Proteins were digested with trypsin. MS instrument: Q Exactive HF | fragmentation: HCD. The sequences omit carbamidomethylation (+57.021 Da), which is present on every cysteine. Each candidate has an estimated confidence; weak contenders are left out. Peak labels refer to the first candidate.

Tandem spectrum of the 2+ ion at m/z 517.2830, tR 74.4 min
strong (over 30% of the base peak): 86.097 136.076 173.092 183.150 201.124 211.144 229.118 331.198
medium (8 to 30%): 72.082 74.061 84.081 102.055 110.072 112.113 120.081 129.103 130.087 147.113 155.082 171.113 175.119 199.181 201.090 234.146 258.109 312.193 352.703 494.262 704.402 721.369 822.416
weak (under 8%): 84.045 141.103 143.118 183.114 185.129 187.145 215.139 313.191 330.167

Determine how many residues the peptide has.
Peptide length = 9 residues.

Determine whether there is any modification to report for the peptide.
Nope.

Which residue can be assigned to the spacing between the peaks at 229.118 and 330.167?
The gap amounts to 101.049; the matching residue is threonine (T) at residue mass 101.048.

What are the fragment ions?
y1 +K at 147.113; y2 +S at 234.146; y3 +P at 331.198; y4 +Y at 494.262; y6 +PI at 704.402; y6(2+) at 352.703; b2 +DI at 229.118; b3 +T at 330.167; y1-18 at 129.103; y1-17 at 130.087; y3-18 at 313.191; a2 at 201.124; int PI-28 at 183.150; int IT-28 at 187.145; int PI at 211.144; int IT at 215.139; int ITP at 312.193; imm T at 74.061; imm K-17 at 84.081; imm L/I at 86.097; imm Y at 136.076

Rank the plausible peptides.
DITPIYPSK (99%)

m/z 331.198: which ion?
m/z 331.198 is assigned as y3, that is, the last 3 residues (PSK), charge 1+.